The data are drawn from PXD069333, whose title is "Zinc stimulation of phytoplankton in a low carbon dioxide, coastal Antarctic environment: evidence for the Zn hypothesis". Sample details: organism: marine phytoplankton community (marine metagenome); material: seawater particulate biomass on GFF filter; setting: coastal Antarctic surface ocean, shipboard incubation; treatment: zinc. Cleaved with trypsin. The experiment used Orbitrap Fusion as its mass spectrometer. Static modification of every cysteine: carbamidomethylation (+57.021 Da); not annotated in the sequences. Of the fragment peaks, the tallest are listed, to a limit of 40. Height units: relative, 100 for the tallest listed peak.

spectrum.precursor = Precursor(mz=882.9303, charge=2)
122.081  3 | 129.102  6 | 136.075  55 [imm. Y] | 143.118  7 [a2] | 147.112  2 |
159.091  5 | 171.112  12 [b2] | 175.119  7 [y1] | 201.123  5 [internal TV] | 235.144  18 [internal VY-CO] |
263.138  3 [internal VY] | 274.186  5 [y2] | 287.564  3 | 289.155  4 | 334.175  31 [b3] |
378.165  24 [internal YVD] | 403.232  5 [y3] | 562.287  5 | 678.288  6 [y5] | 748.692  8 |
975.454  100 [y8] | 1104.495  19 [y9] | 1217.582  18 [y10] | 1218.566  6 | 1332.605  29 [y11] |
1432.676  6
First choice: AVYVDLEPTVCDEVR
Confidence: 99%
Mods: only the fixed ones
Intensity explained: 88%
Backbone bonds with an ion: 10 of 14
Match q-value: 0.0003